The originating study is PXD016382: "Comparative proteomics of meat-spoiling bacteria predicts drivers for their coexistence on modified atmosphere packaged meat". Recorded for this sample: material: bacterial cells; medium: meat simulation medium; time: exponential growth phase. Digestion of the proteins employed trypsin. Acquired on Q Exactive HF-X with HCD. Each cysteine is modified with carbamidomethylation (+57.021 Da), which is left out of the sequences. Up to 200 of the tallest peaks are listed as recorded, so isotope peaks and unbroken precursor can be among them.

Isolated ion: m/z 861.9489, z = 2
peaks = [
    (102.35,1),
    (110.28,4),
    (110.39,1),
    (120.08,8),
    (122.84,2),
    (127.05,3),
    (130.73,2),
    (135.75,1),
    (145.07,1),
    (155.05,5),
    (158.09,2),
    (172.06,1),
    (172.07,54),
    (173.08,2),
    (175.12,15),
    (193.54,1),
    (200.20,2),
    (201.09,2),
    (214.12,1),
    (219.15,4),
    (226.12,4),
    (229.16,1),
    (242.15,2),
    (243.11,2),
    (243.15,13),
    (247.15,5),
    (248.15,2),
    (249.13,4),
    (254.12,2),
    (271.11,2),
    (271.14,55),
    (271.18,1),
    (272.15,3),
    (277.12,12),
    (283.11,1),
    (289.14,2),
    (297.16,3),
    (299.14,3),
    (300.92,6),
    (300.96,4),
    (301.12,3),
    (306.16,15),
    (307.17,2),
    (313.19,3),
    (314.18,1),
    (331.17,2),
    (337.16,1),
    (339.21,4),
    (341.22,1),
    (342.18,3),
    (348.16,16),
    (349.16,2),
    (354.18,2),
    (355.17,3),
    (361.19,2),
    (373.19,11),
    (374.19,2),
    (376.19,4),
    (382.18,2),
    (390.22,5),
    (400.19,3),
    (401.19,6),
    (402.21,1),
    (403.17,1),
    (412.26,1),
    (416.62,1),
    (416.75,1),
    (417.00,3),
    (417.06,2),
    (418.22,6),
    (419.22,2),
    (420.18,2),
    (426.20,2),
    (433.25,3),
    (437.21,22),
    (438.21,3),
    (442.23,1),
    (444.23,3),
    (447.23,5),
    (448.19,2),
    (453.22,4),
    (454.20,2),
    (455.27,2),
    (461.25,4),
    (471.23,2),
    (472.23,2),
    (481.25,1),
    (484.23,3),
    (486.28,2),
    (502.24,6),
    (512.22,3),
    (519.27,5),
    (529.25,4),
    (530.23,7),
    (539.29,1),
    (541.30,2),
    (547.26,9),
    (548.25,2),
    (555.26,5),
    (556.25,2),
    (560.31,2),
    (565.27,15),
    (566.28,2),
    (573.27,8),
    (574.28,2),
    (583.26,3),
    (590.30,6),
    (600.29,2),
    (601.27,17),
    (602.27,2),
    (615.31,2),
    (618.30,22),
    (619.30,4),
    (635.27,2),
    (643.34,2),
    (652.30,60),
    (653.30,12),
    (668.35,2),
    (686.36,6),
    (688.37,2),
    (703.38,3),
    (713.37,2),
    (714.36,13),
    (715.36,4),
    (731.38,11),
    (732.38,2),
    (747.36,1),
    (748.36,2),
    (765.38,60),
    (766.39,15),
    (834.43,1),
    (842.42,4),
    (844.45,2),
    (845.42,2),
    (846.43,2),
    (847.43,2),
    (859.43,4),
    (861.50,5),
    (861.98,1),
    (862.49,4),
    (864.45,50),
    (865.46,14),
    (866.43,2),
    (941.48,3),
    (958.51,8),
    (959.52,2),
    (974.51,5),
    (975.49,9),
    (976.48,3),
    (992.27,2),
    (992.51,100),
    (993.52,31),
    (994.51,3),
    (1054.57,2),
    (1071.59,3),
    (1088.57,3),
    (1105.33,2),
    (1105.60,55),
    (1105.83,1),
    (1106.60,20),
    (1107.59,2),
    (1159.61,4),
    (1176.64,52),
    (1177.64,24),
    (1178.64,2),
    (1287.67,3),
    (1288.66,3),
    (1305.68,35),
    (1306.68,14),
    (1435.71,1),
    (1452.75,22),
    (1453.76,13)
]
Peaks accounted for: y1 at 175.12 | y2 at 306.16 | y3 at 437.21 | y4 at 565.27 | y5 at 652.30 | y6 at 765.38 | y7 at 864.45 | y8 at 992.51 | y9 at 1105.60 | y10 at 1176.64 | y11 at 1305.68 | y12 at 1452.75 | b2 at 172.07 | b3 at 271.14 | b4 at 418.22 | b5 at 547.26 | b6 at 618.30 | b7 at 731.38 | b8 at 859.43 | b9 at 958.51 | b10 at 1071.59 | y1-NH3 at 158.09 | y2-NH3 at 289.14 | y5-NH3 at 635.27 | y6-NH3 at 748.36 | y8-H2O at 974.51 | y8-NH3 at 975.49 | y9-NH3 at 1088.57 | y10-NH3 at 1159.61 | y11-H2O at 1287.67 | b2-NH3 at 155.05 | b3-NH3 at 254.12 | b4-NH3 at 401.19 | b5-H2O at 529.25 | b5-NH3 at 530.23 | b6-H2O at 600.29 | b6-NH3 at 601.27 | b7-H2O at 713.37 | b7-NH3 at 714.36 | b8-NH3 at 842.42 | b9-NH3 at 941.48 | b10-NH3 at 1054.57 | a3 at 243.15 | a4 at 390.22 | a6 at 590.30 | a7 at 703.38 | internal EA at 201.09 | internal NV at 214.12 | internal VF-CO at 219.15 | internal IQ at 242.15 | internal VF at 247.15 | internal FE-CO at 249.13 | internal FE at 277.12 | internal AIQ at 313.19 | internal IQV at 341.22 | internal FEA at 348.16 | internal VFE at 376.19 | internal AIQV at 412.26 | internal VFEA at 447.23 | internal FEAI at 461.25 | Imm-F at 120.08 | b2 isotope at 173.08 | b3 isotope at 272.15 | y2 isotope at 307.17 | internal FEA isotope at 349.16 | b4 isotope at 419.22 | y3 isotope at 438.21 | b6-NH3 isotope at 602.27 | b6 isotope at 619.30 | y5 isotope at 653.30 | b7-NH3 isotope at 715.36 | b7 isotope at 732.38 | y6 isotope at 766.39 | y7 isotope at 865.46 | b9 isotope at 959.52 | y8 isotope at 993.52 | y9 isotope at 1106.60 | y10 isotope at 1177.64 | y10 2nd isotope at 1178.64 | y11 isotope at 1306.68 | y12 isotope at 1453.76
Proposed sequence: GNVFEAIQVLSQMMR (99%)
PTMs: none | Elemental formula: C74H123N21O22S2 | Calculated mass: 1721.8593 Da | Error: +13.9 ppm | Explained intensity: 82% | Backbone bonds with an ion: 13 of 14 | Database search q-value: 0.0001